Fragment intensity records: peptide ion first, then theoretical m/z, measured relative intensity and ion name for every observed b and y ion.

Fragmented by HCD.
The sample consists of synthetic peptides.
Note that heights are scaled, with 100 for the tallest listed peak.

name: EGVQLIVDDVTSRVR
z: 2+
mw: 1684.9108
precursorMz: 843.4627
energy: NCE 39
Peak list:
175.119|100% "y1"
187.071|46% "b2"
274.187|14% "y2"
286.140|28% "b3"
414.198|29% "b4"
416.735|30% "y7^2+"
430.288|8% "y3"
474.249|5% "y8^2+"
517.320|6% "y4"
523.783|6% "y9^2+"
527.282|20% "b5"
580.325|9% "y10^2+"
618.368|6% "y5"
636.867|8% "y11^2+"
640.366|3% "b6"
700.896|4% "y12^2+"
717.437|28% "y6"
778.941|6% "y14^2+"
832.464|25% "y7"
947.490|11% "y8"
1046.559|16% "y9"
1159.643|11% "y10"
1272.727|4% "y11"

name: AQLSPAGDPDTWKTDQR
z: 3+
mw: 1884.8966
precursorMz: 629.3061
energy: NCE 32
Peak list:
175.119|5% "y1"
200.103|87% "b2"
303.178|73% "y2"
313.187|18% "b3"
400.219|9% "b4"
418.204|4% "y3"
467.741|4% "y7^2+"
497.272|3% "b5"
519.252|17% "y4"
525.254|2% "y8^2+"
573.781|52% "y9^2+"
631.294|3% "y10^2+"
647.347|13% "y5"
659.805|18% "y11^2+"
695.323|18% "y12^2+"
734.857|5% "b14^2+"
743.850|100% "y13^2+"
787.366|39% "y14^2+"
792.370|2% "b15^2+"
833.426|12% "y6"
837.410|10% "b9"
843.908|10% "y15^2+"
934.474|14% "y7"
1049.501|5% "y8"
1146.554|58% "y9"
1261.581|3% "y10"
1318.602|10% "y11"
1389.639|5% "y12"
1486.692|2% "y13"

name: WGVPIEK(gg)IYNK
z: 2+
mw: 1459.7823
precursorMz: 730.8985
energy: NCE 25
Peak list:
147.113|4% "y1"
244.108|54% "b2"
261.156|6% "y2"
343.176|29% "b3"
424.219|4% "y3"
537.303|3% "y4"
553.313|1% "b5"
559.814|96% "y8^2+"
609.348|14% "y9^2+"
637.859|3% "y10^2+"
682.356|2% "b6"
779.441|5% "y5"
908.484|9% "y6"
1021.568|5% "y7"
1037.578|3% "b8"
1118.620|100% "y8"
1200.641|3% "b9"
1217.689|2% "y9"
1274.710|4% "y10"
1314.684|1% "b10"

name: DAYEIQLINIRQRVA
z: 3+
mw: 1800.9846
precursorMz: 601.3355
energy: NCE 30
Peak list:
187.071|11% "b2"
350.135|12% "b3"
428.759|5% "y7^2+"
473.283|1% "y4"
479.177|10% "b4"
485.301|10% "y8^2+"
541.843|19% "y9^2+"
605.873|73% "y10^2+"
662.415|100% "y11^2+"
726.936|87% "y12^2+"
808.468|53% "y13^2+"

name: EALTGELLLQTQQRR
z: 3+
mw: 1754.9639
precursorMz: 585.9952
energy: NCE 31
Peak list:
175.119|5% "y1"
201.087|12% "b2"
465.267|6% "y7^2+"
521.809|11% "y8^2+"
578.352|23% "y9^2+"
642.873|19% "y10^2+"
671.383|100% "y11^2+"
721.907|92% "y12^2+"
778.449|33% "y13^2+"
813.968|6% "y14^2+"